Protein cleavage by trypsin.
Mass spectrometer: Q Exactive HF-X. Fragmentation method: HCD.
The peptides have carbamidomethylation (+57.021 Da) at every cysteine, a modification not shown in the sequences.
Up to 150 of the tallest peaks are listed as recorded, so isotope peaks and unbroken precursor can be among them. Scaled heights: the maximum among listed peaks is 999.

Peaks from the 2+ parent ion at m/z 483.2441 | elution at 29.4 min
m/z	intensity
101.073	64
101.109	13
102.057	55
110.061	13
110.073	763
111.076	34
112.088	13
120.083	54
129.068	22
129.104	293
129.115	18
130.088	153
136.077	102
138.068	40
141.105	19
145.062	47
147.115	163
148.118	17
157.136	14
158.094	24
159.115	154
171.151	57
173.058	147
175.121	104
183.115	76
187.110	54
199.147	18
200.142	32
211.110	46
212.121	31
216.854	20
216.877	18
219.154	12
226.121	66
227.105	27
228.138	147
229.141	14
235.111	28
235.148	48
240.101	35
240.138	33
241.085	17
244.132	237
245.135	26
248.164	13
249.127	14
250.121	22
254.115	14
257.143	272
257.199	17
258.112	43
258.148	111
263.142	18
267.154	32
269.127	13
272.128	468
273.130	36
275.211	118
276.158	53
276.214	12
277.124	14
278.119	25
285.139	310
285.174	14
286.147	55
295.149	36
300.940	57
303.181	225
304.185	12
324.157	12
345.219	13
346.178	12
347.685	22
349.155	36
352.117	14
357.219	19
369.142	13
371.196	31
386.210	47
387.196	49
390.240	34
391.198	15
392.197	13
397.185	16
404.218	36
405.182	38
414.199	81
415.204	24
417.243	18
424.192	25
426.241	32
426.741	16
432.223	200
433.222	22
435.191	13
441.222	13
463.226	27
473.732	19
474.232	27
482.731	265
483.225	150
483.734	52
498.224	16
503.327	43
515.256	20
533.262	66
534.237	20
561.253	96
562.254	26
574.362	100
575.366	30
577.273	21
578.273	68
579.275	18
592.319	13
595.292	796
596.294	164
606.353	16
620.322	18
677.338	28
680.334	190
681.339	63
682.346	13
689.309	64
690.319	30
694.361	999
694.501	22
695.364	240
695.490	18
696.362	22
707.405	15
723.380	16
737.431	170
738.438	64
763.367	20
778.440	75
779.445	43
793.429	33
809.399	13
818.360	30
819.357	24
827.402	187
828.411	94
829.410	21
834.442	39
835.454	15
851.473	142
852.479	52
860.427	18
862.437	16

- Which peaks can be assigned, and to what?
  y1 (175.121), y2 (303.181), y3 (432.223), y4 (595.292), y5 (694.361), y5²⁺ (347.685), y6 (793.429), b2 (173.058), b3 (272.128), b4 (371.196), y1-NH3 (158.094), y5-NH3 (677.338), b3-H2O (254.115), a2 (145.062), a3 (244.132), imm Q (101.073), imm E (102.057), imm R-NH3 (112.088), imm R (129.115), imm Y (136.077), a3+i (245.135), b3+i (273.130), y2+i (304.185), y3+i (433.222), y4+i (596.294), y5+i (695.364), y5+2i (696.362)

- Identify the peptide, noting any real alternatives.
  DGVVYEQR (prob. 0.99)
Likely co-fragmented peptide: HFFEQEK, 2+, precursor 482.74. Ions: y1 (147.115), y2 (276.158), b2 (285.139), y3 (404.218), y4 (533.262), b4 (561.253), y5 (680.334), b5 (689.309), b6 (818.360), y6 (827.402)